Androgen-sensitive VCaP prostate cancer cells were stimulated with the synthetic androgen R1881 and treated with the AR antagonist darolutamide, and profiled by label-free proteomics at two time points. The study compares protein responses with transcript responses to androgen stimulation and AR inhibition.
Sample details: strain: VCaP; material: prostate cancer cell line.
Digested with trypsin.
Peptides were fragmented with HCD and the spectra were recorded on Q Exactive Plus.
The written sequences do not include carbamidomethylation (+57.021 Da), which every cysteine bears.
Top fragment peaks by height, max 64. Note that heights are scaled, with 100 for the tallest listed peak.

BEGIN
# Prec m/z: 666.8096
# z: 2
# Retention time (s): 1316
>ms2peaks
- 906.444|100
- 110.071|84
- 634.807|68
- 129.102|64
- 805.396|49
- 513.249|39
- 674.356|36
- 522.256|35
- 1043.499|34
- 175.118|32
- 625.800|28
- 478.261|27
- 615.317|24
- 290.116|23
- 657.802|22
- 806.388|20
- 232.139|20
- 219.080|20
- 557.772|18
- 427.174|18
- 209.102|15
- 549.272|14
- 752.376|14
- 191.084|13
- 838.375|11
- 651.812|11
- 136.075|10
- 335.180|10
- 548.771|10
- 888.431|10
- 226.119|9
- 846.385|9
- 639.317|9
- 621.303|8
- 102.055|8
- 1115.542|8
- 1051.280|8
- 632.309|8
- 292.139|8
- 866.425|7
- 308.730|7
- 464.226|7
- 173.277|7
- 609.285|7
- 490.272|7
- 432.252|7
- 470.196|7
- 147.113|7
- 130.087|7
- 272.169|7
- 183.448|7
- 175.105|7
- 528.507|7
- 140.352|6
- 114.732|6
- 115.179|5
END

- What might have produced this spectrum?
  M[Oxidation]AAHTMGNATVGR
Match probability: 0.99

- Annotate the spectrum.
  906.444 [y9] | 110.071 [imm(H)] | 634.807 [precursor-CH4SO++] | 805.396 [y8] | 513.249 [y10-H2O++] | 674.356 [y7] | 522.256 [y10++] | 1043.499 [y10] | 175.118 [y1] | 290.116 [b3] | 657.802 [precursor-H2O++] | 232.139 [y2] | 219.080 [b2] | 557.772 [y11++] | 427.174 [b4] | 209.102 [int. AH] | 549.272 [y11-H2O++ M+1] | 191.084 [a2] | 548.771 [y11-H2O++] | 888.431 [y9-H2O] | 226.119 [b3-CH4SO] | 464.226 [b5-CH4SO] | 432.252 [y4]

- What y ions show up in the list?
  y1, y2, y4, y7, y8, y9, y10 and y11.